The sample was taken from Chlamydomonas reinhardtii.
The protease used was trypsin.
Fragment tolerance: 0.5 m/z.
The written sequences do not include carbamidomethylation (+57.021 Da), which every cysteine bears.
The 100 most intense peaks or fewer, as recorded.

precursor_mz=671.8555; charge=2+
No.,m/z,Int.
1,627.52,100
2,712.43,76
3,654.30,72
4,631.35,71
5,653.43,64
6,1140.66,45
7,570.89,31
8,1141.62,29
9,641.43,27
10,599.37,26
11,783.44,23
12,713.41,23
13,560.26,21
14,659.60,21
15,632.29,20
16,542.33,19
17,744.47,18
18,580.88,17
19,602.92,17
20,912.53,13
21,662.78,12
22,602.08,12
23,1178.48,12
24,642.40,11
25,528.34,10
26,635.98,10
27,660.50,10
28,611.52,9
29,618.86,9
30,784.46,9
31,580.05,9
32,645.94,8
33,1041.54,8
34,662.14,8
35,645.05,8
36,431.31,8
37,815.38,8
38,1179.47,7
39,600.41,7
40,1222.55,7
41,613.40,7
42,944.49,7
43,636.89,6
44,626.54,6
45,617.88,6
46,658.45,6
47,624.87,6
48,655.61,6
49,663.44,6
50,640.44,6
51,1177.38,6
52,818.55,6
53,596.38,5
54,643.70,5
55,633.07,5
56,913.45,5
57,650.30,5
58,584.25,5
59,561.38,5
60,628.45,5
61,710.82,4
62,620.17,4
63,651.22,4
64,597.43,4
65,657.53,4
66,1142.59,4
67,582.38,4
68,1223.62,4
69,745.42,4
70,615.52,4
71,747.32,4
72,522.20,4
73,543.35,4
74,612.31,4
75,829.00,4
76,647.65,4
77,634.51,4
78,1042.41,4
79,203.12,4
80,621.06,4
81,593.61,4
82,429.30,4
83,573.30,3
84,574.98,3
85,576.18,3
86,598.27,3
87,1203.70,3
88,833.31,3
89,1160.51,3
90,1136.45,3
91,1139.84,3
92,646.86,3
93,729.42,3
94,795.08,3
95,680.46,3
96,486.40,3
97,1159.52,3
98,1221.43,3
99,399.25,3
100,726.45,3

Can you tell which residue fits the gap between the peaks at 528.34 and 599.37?
A gap of 71.03 fits alanine (A), residue mass 71.04.

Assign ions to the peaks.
{"203.12": "y2+ +LA", "431.31": "y4+ +EV", "560.26": "y5+ +E", "631.35": "y6+ +A", "744.47": "y7+ +L", "944.49": "y9+ +EA", "399.25": "b4+", "528.34": "b5+ +E", "599.37": "b6+ +A", "712.43": "b7+ +L", "783.44": "b8+ +A", "912.53": "b9+ +E", "1041.54": "b10+ +E", "1140.66": "b11+ +V", "542.33": "y5-H2O+", "613.40": "y6-H2O+", "726.45": "y7-H2O+", "662.78": "precursor-H2O++", "561.38": "y5+ M+1", "600.41": "b6+ M+1", "632.29": "y6+ M+1", "713.41": "b7+ M+1", "745.42": "y7+ M+1", "784.46": "b8+ M+1", "913.45": "b9+ M+1", "1042.41": "b10+ M+1", "1141.62": "b11+ M+1"}

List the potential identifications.
ALDVEALAEEVLA
P(correct): 0.99
Other contenders: none in contention

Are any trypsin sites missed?
Missed cleavages: none.